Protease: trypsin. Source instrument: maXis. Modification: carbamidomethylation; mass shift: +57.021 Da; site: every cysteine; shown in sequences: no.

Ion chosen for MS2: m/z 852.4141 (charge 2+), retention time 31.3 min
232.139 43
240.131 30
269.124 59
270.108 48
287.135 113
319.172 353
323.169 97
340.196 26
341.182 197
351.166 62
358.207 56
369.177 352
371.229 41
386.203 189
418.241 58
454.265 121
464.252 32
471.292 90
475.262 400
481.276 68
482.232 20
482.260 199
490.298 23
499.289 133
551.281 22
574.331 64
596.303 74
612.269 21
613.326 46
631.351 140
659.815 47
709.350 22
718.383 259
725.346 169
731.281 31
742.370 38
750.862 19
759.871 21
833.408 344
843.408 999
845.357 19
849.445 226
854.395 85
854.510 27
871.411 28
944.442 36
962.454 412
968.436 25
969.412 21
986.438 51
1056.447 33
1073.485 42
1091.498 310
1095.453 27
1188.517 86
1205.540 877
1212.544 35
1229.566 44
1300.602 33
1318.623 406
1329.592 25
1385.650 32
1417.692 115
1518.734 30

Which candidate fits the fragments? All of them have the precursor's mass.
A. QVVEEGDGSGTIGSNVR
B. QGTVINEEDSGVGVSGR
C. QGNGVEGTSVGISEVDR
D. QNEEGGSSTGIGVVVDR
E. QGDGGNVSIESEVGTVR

Selected: B, QGTVINEEDSGVGVSGR. A count of matched b and y ions gives 2 for A, 27 for B, 4 for C, 0 for D and 3 for E.

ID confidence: 0.99
Fragment assignments: {"843.408": "precursor-H2O++", "1205.540": "y12", "962.454": "y10", "1318.623": "y13", "475.262": "y5", "319.172": "y3", "369.177": "b4-NH3", "833.408": "y9", "1091.498": "y11", "718.383": "y8", "482.260": "b5-NH3", "386.203": "b4", "725.346": "b7-NH3", "631.351": "y7", "499.289": "b5", "1417.692": "y14", "287.135": "b3", "471.292": "a5", "1188.517": "y12-NH3", "854.395": "b8-NH3", "596.303": "b6-NH3", "481.276": "b5-H2O", "574.331": "y6", "269.124": "b3-H2O", "418.241": "y4", "358.207": "a4", "986.438": "b9", "270.108": "b3-NH3", "659.815": "y13++", "613.326": "b6", "1229.566": "b12", "232.139": "y2", "1073.485": "b10", "371.229": "GTVI internal", "742.370": "b7", "944.442": "y10-H2O", "1212.544": "b12-NH3", "1056.447": "b10-NH3", "1300.602": "y13-H2O", "1385.650": "b14", "1518.734": "y15", "871.411": "b8", "968.436": "b9-H2O", "709.350": "y14++", "759.871": "y15++", "969.412": "b9-NH3", "750.862": "y15-H2O++"}